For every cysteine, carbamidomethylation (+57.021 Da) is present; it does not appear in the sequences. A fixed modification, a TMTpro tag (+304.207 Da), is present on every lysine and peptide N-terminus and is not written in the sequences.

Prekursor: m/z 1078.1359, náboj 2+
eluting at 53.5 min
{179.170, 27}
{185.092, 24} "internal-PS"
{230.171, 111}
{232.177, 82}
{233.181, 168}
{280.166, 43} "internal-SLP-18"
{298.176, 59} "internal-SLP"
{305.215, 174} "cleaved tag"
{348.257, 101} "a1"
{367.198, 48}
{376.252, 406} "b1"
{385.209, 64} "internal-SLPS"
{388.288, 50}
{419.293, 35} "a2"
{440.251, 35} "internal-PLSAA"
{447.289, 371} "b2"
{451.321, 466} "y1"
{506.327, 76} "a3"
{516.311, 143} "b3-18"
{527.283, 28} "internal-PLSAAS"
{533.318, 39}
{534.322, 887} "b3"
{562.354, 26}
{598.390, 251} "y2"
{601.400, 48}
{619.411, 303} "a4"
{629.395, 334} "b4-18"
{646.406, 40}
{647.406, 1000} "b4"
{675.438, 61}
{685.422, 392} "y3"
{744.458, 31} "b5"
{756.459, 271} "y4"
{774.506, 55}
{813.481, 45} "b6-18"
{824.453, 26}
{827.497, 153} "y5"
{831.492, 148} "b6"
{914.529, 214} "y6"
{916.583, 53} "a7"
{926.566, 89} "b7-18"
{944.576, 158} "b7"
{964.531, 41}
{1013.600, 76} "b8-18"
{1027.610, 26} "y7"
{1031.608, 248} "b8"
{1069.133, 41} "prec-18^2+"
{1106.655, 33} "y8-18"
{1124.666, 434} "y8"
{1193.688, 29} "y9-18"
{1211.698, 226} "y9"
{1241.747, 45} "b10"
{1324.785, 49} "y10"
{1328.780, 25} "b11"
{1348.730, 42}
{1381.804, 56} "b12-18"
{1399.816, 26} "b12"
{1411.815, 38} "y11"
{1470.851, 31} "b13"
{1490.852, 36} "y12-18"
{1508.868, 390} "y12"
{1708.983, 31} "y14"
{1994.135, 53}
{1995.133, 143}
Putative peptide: AASLPSLSPLSAASFK [high, 99%]
PTMs: only the fixed ones | Formula: C86[13C]14H165N19[15N]4O28 | Precursor error: +1.3 ppm | Intensity explained: 89% | Bonds covered: 15 of 15 | Taxon: Homo sapiens | Observed mass: 2154.257 Da | Peptide ends: one end was not made by the enzyme | Residues the ladder does not order: none

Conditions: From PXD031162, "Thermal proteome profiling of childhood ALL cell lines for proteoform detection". The analysed material came from Homo sapiens. Sample details: material: cells; health: childhood B cell precursor acute lymphoblastic leukemia; extract: soluble protein after heat treatment; fraction: 56. The digesting enzyme was trypsin. Data were collected with HCD fragmentation on Q Exactive HF.